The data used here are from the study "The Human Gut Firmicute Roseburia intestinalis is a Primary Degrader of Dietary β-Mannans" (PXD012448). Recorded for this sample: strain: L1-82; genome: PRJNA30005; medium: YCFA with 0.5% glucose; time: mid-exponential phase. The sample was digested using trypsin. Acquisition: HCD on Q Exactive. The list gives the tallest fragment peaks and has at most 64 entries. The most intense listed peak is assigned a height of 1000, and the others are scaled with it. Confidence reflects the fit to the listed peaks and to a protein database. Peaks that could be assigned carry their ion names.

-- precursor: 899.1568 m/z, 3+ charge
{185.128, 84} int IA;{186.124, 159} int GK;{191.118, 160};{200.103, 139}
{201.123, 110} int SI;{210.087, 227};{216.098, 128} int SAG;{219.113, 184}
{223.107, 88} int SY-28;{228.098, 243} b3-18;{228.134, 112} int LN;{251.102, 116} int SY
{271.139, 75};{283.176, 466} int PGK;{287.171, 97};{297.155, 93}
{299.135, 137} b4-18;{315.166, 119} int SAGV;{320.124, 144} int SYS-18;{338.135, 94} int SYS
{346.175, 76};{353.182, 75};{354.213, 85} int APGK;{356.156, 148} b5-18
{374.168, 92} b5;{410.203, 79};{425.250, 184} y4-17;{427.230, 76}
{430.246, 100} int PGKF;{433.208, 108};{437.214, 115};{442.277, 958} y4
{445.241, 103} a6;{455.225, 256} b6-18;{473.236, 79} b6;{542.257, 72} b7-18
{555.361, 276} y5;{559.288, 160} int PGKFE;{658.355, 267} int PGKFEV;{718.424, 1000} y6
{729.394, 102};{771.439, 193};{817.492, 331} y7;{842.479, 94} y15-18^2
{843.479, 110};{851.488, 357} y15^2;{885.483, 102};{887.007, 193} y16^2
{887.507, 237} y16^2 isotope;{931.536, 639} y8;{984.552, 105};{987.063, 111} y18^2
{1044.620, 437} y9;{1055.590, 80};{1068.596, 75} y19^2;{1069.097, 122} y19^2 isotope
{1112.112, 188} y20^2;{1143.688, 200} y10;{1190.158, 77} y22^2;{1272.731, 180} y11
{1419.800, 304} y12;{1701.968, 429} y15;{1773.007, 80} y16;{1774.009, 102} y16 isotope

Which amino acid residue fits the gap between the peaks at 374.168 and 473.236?
Difference 99.068, in line with valine (V) (residue mass 99.068).

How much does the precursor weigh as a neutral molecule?
That works out to 2694.449 Da: (m/z − 1.00728) × 3.

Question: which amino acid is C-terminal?
That is arginine (R).

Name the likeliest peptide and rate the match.
GTSAGVSYSIAPGKFEVLNVYIPAVR - 99%

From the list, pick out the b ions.
b5 and b6.

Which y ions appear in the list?
y4, y5, y6, y7, y8, y9, y10, y11, y12, y15, y16, y18, y19, y20 and y22.